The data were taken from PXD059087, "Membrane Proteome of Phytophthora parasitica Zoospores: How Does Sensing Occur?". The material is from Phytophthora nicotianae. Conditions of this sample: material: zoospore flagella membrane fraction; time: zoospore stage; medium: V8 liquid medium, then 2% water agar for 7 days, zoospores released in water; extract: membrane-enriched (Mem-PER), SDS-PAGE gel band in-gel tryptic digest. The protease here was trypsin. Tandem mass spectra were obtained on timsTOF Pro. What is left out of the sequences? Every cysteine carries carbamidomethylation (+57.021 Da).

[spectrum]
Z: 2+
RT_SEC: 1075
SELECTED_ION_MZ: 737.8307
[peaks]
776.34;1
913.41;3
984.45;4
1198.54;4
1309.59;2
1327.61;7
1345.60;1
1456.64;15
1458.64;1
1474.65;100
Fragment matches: [(776.34, "y6"), (913.41, "y7 +H"), (984.45, "y8 +A"), (1345.60, "y11 +FDV"), (1198.54, "b10"), (1327.61, "b11 +E"), (1309.59, "b11-H2O"), (1474.65, "parent")]
Likeliest peptide: EFDVAHDRDLEE 0.99
Modifications: none | Formula: C62H91N17O25 | Calculated monoisotopic mass: 1473.6372 Da | Precursor error: +6.5 ppm | Explained intensity: 88% | Bonds covered: 6 of 11 | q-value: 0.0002 | Neutral mass: 1473.647 Da | Peptide ends: one end was not made by the enzyme | Residues the ladder does not order: F2-V4, D7-L10